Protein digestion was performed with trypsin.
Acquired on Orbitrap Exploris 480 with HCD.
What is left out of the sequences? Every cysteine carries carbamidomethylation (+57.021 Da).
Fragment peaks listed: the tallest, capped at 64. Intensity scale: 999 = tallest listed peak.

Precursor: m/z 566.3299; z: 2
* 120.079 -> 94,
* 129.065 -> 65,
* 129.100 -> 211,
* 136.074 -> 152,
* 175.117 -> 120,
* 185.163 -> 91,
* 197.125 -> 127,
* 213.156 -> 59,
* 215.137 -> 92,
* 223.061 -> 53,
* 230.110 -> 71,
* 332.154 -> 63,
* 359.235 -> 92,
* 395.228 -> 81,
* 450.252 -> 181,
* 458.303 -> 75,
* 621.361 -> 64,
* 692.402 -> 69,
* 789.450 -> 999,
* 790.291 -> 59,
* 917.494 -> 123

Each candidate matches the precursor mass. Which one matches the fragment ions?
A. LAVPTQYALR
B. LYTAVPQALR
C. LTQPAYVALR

It is C, LTQPAYVALR. Number of matched b and y ions: 2 for A, 2 for B and 8 for C.

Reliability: secure, 99%
Peaks accounted for: 789.45 (y7), 136.07 (Imm-Y), 197.13 (b2-H2O), 175.12 (y1), 359.24 (y3), 215.14 (b2), 395.23 (y7 2+), 458.30 (y4), 230.11 (int. TQ), 692.40 (y6), 621.36 (y5), 332.15 (int. PAY)